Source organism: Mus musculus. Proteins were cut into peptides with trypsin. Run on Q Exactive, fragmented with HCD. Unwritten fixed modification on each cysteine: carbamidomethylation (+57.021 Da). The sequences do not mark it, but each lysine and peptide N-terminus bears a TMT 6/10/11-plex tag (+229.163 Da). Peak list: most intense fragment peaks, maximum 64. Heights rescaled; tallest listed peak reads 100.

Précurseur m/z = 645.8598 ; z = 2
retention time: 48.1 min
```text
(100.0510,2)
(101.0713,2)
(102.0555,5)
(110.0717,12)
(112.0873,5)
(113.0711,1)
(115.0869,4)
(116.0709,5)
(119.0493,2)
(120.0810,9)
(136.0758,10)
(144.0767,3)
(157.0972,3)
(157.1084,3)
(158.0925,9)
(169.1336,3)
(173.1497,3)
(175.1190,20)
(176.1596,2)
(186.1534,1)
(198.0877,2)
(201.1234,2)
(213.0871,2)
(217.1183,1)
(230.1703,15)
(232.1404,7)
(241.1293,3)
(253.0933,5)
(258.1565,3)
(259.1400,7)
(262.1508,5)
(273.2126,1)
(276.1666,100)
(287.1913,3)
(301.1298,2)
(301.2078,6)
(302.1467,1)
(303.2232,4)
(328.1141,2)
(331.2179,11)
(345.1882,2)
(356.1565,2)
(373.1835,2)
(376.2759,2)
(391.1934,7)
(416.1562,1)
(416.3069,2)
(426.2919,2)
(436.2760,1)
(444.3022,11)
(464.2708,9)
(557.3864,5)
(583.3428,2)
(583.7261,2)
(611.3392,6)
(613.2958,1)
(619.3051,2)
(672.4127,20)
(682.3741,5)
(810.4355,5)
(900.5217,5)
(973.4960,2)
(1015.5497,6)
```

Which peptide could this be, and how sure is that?
- TLLDIDN(+0.98)TR: 99%

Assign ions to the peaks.
112.0873 immonium R-NH3 | 157.1084 y1-H2O | 158.0925 y1-NH3 | 175.1190 y1 | 230.1703 cleaved tag | 258.1565 y2-H2O | 259.1400 y2-NH3 | 276.1666 y2 | 303.2232 a1 | 331.2179 b1 | 373.1835 y3-H2O | 391.1934 y3 | 416.3069 a2 | 426.2919 b2-H2O | 444.3022 b2 | 557.3864 b3 | 619.3051 y5 | 672.4127 b4 | 900.5217 b6 | 1015.5497 b7

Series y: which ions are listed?
y1, y2, y3 and y5.

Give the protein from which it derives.
Keratin, type I cytoskeletal 9 (KRT9, P35527, Homo sapiens), residues 225 to 233.

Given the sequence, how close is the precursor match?
Referenced to the computed m/z of 645.8588, the error is +1.6 ppm.